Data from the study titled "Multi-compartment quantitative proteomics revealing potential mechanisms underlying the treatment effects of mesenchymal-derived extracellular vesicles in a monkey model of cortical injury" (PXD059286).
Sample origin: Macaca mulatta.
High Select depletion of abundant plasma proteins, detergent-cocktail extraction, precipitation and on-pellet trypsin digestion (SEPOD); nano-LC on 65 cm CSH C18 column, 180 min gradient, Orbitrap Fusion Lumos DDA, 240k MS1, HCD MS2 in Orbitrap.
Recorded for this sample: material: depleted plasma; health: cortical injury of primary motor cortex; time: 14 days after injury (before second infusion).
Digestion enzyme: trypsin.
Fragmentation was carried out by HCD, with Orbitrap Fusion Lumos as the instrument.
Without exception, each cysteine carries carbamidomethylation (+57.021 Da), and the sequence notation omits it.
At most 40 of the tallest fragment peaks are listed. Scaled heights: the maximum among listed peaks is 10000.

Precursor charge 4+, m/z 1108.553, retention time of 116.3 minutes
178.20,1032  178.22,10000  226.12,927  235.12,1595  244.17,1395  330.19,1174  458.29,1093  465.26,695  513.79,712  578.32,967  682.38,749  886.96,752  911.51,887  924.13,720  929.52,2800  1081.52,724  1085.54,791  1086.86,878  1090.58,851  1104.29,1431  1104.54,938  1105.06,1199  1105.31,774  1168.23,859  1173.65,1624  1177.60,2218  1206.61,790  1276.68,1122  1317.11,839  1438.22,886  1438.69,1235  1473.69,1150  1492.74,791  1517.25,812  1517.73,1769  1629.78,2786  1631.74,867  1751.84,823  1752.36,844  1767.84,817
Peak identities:
244.17 y(2)
682.38 y(6)
1090.58 y(9)
1177.60 y(10)
1276.68 y(11)
1206.61 y(21)²⁺
1438.22 y(25)²⁺
1473.69 y(26)²⁺
1517.25 y(27)²⁺
1629.78 y(29)²⁺
1086.86 y(29)³⁺
1751.84 y(31)²⁺
1168.23 y(31)³⁺
235.12 b(2)
929.52 b(8)
465.26 b(8)²⁺
513.79 b(9)²⁺
1173.65 b(10)
886.96 b(16)²⁺
1085.54 b(29)³⁺
330.19 b(3)-H2O
458.29 b(4)-H2O
911.51 b(8)-H2O
578.32 b(10)-H2O²⁺
1104.29 parent-NH3⁴⁺
226.12 internal QP
1104.54 parent-NH3⁴⁺ M+1
Matches: {"HPLKPDIQPFPQSASESCPGKFKSEFSQVSNFFTHSLPK": "90%"}
Formula: C202H300N52O59S
Calculated mass: 4430.1794 Da
Share of listed intensity explained: 59%
Bond coverage: 14 of 38
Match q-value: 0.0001